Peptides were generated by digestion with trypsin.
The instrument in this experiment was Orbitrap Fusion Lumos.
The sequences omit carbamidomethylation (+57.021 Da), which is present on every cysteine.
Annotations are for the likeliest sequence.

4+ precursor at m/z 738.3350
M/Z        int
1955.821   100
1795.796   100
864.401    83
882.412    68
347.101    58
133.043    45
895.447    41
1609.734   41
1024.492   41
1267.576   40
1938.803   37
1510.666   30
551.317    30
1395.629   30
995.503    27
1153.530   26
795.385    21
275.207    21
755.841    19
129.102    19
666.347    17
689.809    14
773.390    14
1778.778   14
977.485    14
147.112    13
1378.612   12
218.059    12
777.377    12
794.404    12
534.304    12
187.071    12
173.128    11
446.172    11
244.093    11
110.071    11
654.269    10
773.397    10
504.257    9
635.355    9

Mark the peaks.
110.07 (Imm-H) | 129.10 (y_1-H2O) | 133.04 (Imm-C(cam)) | 147.11 (y_1) | 187.07 (int GE) | 218.06 (int CG) | 244.09 (int DQ) | 275.21 (y_2) | 347.10 (int CGE) | 446.17 (int CGEV) | 534.30 (b_5) | 551.32 (y_4) | 635.36 (b_6) | 666.35 (y_5) | 689.81 (y_11-NH3^2) | 755.84 (y_12^2) | 777.38 (b_7-H2O) | 794.40 (y_6) | 795.39 (b_7) | 864.40 (b_8-H2O) | 882.41 (b_8) | 895.45 (y_7) | 977.49 (b_9-H2O) | 995.50 (b_9) | 1024.49 (y_8) | 1153.53 (y_9) | 1267.58 (y_10) | 1378.61 (y_11-NH3) | 1395.63 (y_11) | 1510.67 (y_12) | 1609.73 (y_13) | 1778.78 (y_15-NH3) | 1795.80 (y_15) | 1938.80 (y_16-NH3) | 1955.82 (y_16)

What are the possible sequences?
LPHSVTCSLCGEVDQNEETQDFEKK (secure)

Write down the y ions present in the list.
y1, y2, y4, y5, y6, y7, y8, y9, y10, y11, y12, y13, y15 and y16.

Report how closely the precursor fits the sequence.
The error is -0.4 ppm, given a calculated m/z of 738.3353.